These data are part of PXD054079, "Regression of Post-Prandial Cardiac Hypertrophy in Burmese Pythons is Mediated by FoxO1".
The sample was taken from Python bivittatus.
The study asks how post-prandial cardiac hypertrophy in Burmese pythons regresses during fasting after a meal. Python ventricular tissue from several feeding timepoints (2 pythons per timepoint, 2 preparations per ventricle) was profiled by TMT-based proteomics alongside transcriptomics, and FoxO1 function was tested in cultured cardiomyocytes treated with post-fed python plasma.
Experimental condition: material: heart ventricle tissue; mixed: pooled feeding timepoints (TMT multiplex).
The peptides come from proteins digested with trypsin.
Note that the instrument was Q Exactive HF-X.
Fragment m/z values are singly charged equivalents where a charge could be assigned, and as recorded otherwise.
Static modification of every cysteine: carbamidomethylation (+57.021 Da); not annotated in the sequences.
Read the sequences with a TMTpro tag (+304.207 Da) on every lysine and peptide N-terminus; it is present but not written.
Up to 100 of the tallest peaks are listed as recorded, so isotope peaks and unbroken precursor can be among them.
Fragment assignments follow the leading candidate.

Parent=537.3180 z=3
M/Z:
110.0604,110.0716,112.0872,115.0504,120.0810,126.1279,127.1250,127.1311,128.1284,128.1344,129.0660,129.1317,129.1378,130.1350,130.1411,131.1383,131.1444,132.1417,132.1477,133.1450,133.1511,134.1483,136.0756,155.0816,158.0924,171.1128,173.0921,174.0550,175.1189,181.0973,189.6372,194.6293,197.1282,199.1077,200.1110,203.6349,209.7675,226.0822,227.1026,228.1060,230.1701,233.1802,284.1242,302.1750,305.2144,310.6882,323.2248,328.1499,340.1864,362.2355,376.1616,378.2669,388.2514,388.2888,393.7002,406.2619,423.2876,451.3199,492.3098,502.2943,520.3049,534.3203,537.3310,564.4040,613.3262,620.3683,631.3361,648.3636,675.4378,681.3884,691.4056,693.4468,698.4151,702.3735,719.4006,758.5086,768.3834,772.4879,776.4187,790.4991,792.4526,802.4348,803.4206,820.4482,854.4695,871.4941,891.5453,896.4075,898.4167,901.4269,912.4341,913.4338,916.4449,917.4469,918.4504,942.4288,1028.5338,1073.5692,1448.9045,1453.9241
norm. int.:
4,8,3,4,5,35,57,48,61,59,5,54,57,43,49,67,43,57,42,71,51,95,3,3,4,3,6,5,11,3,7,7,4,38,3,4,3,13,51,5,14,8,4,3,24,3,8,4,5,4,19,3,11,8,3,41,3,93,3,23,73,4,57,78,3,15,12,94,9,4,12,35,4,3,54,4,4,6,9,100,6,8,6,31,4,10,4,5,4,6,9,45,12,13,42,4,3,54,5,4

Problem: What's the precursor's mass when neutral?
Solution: Multiplying (m/z − 1.00728) by 3 gives a neutral mass of 1608.932 Da.

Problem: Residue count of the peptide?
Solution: 9 residues in total.

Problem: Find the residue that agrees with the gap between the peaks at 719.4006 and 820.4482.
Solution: The gap comes to 101.0476. The residue that fits is threonine (T), residue mass 101.0477.

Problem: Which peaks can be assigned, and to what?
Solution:
451.3199 → y1 +K
564.4040 → y2 +I
693.4468 → y3 +E
790.4991 → y4 +P
891.5453 → y5 +T
406.2619 → b1 +T
520.3049 → b2 +N
648.3636 → b3 +Q
719.4006 → b4 +A
820.4482 → b5 +T
675.4378 → y3-H2O
772.4879 → y4-H2O
502.2943 → b2-H2O
631.3361 → b3-NH3
702.3735 → b4-NH3
802.4348 → b5-H2O
803.4206 → b5-NH3
1028.5338 → b7-H2O
378.2669 → a1
492.3098 → a2
620.3683 → a3
691.4056 → a4
792.4526 → a5
155.0816 → int AT-H2O
171.1128 → int TP-CO
173.0921 → int AT
181.0973 → int TP-H2O
199.1077 → int TP
227.1026 → int PE
328.1499 → int TPE
340.1864 → int PEI
305.2144 → cleaved tag
126.1279 → reporter
127.1250 → reporter
127.1311 → reporter
128.1284 → reporter
128.1344 → reporter
129.1317 → reporter
129.1378 → reporter
130.1350 → reporter
130.1411 → reporter
131.1383 → reporter
131.1444 → reporter
132.1417 → reporter
132.1477 → reporter
133.1450 → reporter
133.1511 → reporter
134.1483 → reporter
200.1110 → int TP isotope
228.1060 → int PE isotope

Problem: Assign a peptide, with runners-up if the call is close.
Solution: TNQATPEIK
Est. probability: 99%

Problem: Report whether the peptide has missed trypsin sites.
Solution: Zero missed sites.

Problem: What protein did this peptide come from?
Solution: Alpha-2-macroglobulin-like protein 1 (LOC103063139, A0A9F5J6T7), residues 992 to 1000.